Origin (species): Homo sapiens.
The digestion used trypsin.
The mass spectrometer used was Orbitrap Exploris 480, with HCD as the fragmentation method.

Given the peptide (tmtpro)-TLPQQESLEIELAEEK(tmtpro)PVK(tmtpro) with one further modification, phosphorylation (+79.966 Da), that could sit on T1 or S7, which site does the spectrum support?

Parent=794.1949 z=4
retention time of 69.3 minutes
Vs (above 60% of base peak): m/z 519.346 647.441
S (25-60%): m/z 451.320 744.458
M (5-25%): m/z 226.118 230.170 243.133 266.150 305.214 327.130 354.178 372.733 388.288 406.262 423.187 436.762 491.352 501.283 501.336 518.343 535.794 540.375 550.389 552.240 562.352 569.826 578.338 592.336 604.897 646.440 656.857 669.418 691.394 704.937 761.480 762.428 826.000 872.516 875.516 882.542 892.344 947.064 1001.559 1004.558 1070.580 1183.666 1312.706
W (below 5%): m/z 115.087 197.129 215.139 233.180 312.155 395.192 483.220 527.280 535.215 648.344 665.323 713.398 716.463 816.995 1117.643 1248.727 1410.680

For b2 at 519.346, b4 at 744.458 and b5 at 872.516, S7 gives a match and placement on T1 gives none. S7 bears the modification, and the peptide is (tmtpro)-TLPQQES(ph)LEIELAEEK(tmtpro)PVK(tmtpro).

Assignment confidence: very strong
Annotation:
* 451.320 = y1
* 550.389 = y2
* 647.441 = y3
* 540.375 = y4++
* 604.897 = y5++
* 669.418 = y6++
* 704.937 = y7++
* 761.480 = y8++
* 826.000 = y9++
* 882.542 = y10++
* 947.064 = y11++
* 406.262 = b1
* 519.346 = b2
* 744.458 = b4
* 872.516 = b5
* 1001.559 = b6
* 1410.680 = b9
* 816.995 = y9-H2O++
* 501.336 = b2-H2O
* 1070.580 = b7-H3PO4
* 1183.666 = b8-H3PO4
* 491.352 = a2
* 716.463 = a4
* 197.129 = PV internal
* 215.139 = LE-CO internal
* 226.118 = PQ internal
* 243.133 = LE internal
* 354.178 = PQQ internal
* 483.220 = PQQE internal
* 562.352 = EK(tmtpro) internal
* 691.394 = EEK(tmtpro) internal
* 762.428 = AEEK(tmtpro) internal
* 305.214 = tag ion